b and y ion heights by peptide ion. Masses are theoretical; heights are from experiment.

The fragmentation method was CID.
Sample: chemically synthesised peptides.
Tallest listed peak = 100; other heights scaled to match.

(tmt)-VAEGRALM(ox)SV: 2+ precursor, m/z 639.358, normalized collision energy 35
205.118 3 y2
329.239 45 b1
352.154 4 y3
371.724 22 b5++
400.276 21 b2
407.243 5 b6++
463.785 18 b7++
465.238 4 y4
529.318 100 b3
536.275 8 y5
537.302 46 b8++
580.818 38 b9++
586.340 16 b4
742.441 8 b5
749.397 72 y7
813.478 3 b6
878.440 13 y8
926.562 8 b7
949.477 67 y9
1073.598 1 b8

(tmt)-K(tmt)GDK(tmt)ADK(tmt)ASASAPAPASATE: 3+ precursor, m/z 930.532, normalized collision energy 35
380.242 3 b3++
558.871 3 b4++
575.267 16 y6
587.428 2 b1
594.389 2 b5++
644.450 1 b2
651.903 33 b6++
743.357 13 y8
744.399 3 y14++
759.477 14 b3
814.394 8 y9
830.532 3 b7++
866.050 4 b8++
901.426 3 y10
909.566 5 b9++
945.085 9 b10++
988.601 12 b11++
1016.060 14 y17++
1024.120 38 b12++
1072.646 7 b13++
1073.573 2 y18++
1102.084 2 y19++
1108.164 100 b14++
1156.691 1 b15++
1192.209 11 b16++
1235.725 5 b17++
1271.244 8 b18++
1302.798 4 b6
1487.790 6 y14

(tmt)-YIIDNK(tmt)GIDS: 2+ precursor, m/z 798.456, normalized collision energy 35
393.234 8 b1
506.318 8 b2
603.368 4 b6++
619.402 4 b3
631.879 9 b7++
688.421 14 b8++
734.429 31 b4
745.935 100 b9++
748.440 3 y5
848.472 1 b5
862.483 24 y6
977.510 5 y7
1090.594 6 y8
1203.678 5 y9
1205.729 1 b6

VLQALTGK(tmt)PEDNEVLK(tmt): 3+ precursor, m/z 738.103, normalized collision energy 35
341.218 2 b3
376.276 8 y1
412.255 2 b4
473.774 2 y6++
489.360 14 y2
520.837 30 b8++
525.340 4 b5
586.822 13 y8++
588.428 6 y3
626.387 7 b6
633.885 3 b10++
683.409 6 b7
691.398 2 b11++
717.471 100 y4
765.451 6 y9++
793.961 21 y10++
812.941 3 b13++
831.514 2 y5
844.485 20 y11++
862.475 17 b14++
901.027 7 y12++
919.017 5 b15++
936.546 8 y13++
946.541 1 y6
1000.575 1 y14++
1040.667 6 b8
1172.636 24 y8

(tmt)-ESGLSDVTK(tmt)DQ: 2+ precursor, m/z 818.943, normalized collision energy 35
359.213 9 b1
446.245 4 b2
503.266 7 b3
616.350 11 b4
619.361 4 y3
688.395 11 b9++
703.382 9 b5
720.409 10 y4
745.909 100 b10++
917.478 7 b7
934.504 4 y6
1018.525 3 b8
1021.536 11 y7
1134.620 2 y8
1191.642 5 y9
1278.674 13 y10

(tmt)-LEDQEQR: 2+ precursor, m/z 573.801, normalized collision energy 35
175.119 5 y1
303.178 51 y2
343.254 10 b1
432.220 1 y3
472.297 17 b2
587.324 100 b3
675.306 10 y5
715.382 15 b4
804.348 9 y6
844.425 79 b5
972.484 13 b6

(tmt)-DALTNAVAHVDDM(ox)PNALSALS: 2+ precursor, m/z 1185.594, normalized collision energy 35
345.197 5 b1
416.234 2 b2
490.287 1 y5
529.318 5 b3
611.343 2 b10++
630.366 4 b4
668.857 1 b11++
726.370 11 b12++
744.409 7 b5
772.420 11 y8
799.888 11 b13++
813.893 4 y16++
815.446 20 b6
848.414 1 b14++
870.915 2 y17++
905.436 19 b15++
914.514 38 b7
919.455 11 y9
921.439 1 y18++
940.954 48 b16++
977.981 1 y19++
985.552 34 b8
997.496 74 b17++
1013.499 2 y20++
1034.482 5 y10
1041.012 18 b18++
1076.531 65 b19++
1122.610 29 b9
1133.073 100 b20++
1149.509 9 y11
1221.679 24 b10
1248.578 2 y12
1336.706 20 b11
1385.637 9 y13
1451.733 42 b12
1456.674 14 y14
1555.742 3 y15
1598.768 21 b13
1626.779 1 y16
1740.822 1 y17
1809.864 2 b15
1841.870 1 y18
1880.901 1 b16

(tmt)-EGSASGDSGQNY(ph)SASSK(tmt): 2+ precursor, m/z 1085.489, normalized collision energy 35
359.213 7 b1
376.276 4 y1
416.234 1 b2
463.308 7 y2
503.266 6 b3
550.340 11 y3
574.303 15 b4
621.377 6 y4
625.784 1 y9++
661.335 14 b5
708.409 8 y5
718.357 4 b6
726.814 1 y11++
833.384 100 b7
834.359 23 y14++
877.875 3 y15++
906.386 1 y16++
920.416 12 b8
951.439 5 y6
977.437 12 b9
1065.482 9 y7
1105.496 7 b10
1219.539 8 b11
1250.562 11 y9
1337.594 69 y10
1452.620 3 y11
1462.568 4 b12
1509.642 6 y12
1596.674 12 y13
1667.711 3 y14
1707.670 2 b15
1794.702 3 b16
1811.765 5 y16

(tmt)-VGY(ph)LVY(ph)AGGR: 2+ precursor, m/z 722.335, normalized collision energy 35
232.140 8 y2
289.162 22 y3
302.118 3 y5++
329.239 55 b1
351.652 2 y6++
360.199 83 y4
386.260 17 b2
529.709 4 y8++
558.220 16 y9++
603.229 83 y5
629.290 50 b3
702.297 47 y6
742.374 46 b4
815.381 45 y7
841.442 99 b5
1058.411 18 y8
1084.472 100 b6
1115.432 83 y9
1155.509 34 b7
1212.531 19 b8
1269.552 56 b9